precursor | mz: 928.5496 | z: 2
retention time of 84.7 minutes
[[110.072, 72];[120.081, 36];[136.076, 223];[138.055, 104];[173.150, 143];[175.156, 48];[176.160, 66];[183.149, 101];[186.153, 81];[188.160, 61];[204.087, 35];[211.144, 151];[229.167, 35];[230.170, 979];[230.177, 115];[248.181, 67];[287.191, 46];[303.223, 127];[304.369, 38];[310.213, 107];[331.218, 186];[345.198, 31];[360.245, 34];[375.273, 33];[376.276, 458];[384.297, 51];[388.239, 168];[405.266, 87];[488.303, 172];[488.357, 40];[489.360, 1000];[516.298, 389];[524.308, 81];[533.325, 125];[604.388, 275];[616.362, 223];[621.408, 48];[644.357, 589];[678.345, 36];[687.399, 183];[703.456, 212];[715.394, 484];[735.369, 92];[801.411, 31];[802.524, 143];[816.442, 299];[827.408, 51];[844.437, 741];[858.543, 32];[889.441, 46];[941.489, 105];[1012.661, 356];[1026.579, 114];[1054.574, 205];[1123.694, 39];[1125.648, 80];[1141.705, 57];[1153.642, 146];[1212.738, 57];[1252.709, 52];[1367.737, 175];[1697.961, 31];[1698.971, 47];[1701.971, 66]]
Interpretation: (tmt)-TGQQAEPLVVDLK(tmt)
Confidence: secure
Not ruled out: none
Mods: a TMT 6/10/11-plex tag on the N-terminus and a TMT 6/10/11-plex tag on K13 | Theoretical neutral mass: 1855.0821 Da | Share of listed intensity explained: 81% | Cleavages seen: 12 of 12 | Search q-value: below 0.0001 | Taxon: Homo sapiens
Fragment assignments: 489.36 is y2, 230.17 is intact tag, 844.44 is b6, 644.36 is b4, 715.39 is b5, 376.28 is y1, 516.30 is b3, 1012.66 is y7, 816.44 is a6, 604.39 is y3, 616.36 is a4, 703.46 is y4, 1054.57 is b8, 331.22 is b1, 687.40 is a5, 1367.74 is b11, 488.30 is a3, 388.24 is b2, 211.14 is internal PL, 1153.64 is b9, 802.52 is y5, 303.22 is a1, 1026.58 is a8, 310.21 is internal PLV, 941.49 is b7, 183.15 is internal PL-CO, 524.31 is internal PLVVD, 1125.65 is a9, 1212.74 is y9, 1141.71 is y8, 1252.71 is b10, 827.41 is b6-NH3, 1123.69 is y8-H2O, 360.25 is a2

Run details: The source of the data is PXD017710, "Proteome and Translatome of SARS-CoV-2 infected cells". Organism: Homo sapiens. Human cells were infected with SARS-CoV-2 and their proteome and translatome were profiled at 2, 6, 10 and 24 hours after infection. Samples were multiplexed with TMT labelling, with a bridge channel of control sample, and the pooled multiplex was fractionated by high-pH reversed-phase chromatography. Sample details: run type: fraction series; material: cells; fraction: 4. The protease here was trypsin. Fragmentation was carried out by HCD, with Q Exactive HF as the instrument.